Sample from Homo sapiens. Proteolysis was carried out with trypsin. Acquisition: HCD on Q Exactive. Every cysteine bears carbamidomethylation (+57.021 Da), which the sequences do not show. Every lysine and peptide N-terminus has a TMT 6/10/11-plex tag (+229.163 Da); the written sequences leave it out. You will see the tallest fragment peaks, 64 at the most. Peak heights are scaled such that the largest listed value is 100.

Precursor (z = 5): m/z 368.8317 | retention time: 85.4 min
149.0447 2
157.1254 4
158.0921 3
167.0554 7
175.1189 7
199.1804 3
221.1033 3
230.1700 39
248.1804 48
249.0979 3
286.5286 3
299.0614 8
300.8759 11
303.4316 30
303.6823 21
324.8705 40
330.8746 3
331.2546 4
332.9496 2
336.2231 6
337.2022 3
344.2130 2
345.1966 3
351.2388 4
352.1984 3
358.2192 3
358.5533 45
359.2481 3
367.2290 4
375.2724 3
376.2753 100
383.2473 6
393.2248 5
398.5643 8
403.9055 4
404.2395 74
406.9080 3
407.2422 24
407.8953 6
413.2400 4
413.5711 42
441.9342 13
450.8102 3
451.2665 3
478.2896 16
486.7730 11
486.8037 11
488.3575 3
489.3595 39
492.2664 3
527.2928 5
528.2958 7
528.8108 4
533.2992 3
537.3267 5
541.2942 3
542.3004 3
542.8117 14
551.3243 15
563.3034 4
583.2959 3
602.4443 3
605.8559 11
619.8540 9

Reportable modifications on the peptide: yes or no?
No, none to report.

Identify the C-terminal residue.
Lysine (K).

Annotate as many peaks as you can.
376.2753 y1 +K | 489.3595 y2 +L | 602.4443 y3 +L | 344.2130 b1 +N | 351.2388 b2++ +K | 286.5286 b3+++ +R | 486.8037 b4++ +D | 324.8705 b4+++ | 551.3243 b5++ +E | 619.8540 b6++ +H | 413.5711 b6+++ | 451.2665 b7+++ +L | 359.2481 y1-NH3 | 478.2896 b4-NH3++ | 542.8117 b5-NH3++ | 230.1700 tag ion

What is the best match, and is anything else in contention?
#1 NKRDEHLLK [secure]

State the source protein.
Importin subunit alpha-3 (KPNA4, O00629), residues 39 to 47 (shared; other genes: 1).

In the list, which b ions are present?
b1, b2, b3, b4, b5, b6 and b7.

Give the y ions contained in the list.
y1, y2 and y3.

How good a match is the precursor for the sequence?
Calculation gives m/z 368.8333, hence an error of -4.2 ppm.